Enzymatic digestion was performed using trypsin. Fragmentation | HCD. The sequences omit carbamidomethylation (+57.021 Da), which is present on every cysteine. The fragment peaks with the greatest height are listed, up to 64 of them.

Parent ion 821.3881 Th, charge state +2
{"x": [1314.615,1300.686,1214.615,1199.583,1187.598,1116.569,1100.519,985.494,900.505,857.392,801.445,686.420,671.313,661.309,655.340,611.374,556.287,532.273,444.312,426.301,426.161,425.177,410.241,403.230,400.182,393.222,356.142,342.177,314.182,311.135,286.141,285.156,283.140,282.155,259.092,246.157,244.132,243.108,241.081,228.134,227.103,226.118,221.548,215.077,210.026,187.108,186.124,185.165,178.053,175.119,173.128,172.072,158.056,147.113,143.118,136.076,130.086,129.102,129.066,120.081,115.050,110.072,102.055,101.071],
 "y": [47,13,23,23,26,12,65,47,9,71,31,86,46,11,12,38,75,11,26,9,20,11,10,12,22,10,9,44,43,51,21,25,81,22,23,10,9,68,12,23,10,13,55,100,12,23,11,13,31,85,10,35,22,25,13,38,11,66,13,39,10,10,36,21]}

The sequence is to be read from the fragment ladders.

The precursor has m/z 821.3881 and charge 2+, which gives a neutral mass of 1640.762 Da.

y series, reading in from the C-terminus, initial value water plus a proton (19.018):
y1 175.119: +156.101 = R
y2 246.157: +71.038 = A
y3 393.222: +147.065 = F
y4 556.287: +163.065 = Y
y5 671.313: +115.026 = D
y6 857.392: +186.079 = W
y7 985.494: +128.102 = K
y8 1100.519: +115.025 = D
y9 1199.583: +99.064 = V
y10 1314.615: +115.032 = D
From: last y ion; to: whole peptide (MH+); difference: 327.15 = residues left unassigned

The b ladder begins at 1.007 (a proton) and is read from the N-terminus:
b1 158.056: +157.049 = N with the terminal +43.01
b2 215.077: +57.021 = G

b 215.077 plus y 1314.615 differs from the neutral mass plus two protons by 113.08 = L/I

The match is [+43.0058]-NGIDVDKWDYFAR (calculated mass 1640.758 Da). The ladders do not distinguish L from I.

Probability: 99%
Annotation:
y1 175.119
y2 246.157
y3 393.222
y4 556.287
y5 671.313
y6 857.392
y7 985.494
y8 1100.519
y9 1199.583
y10 1314.615
b1 158.056
b2 215.077
b3-NH3 311.135
b4-H2O 425.177
b4-NH3 426.161
int GID 286.141
imm. F 120.081
imm. Y 136.076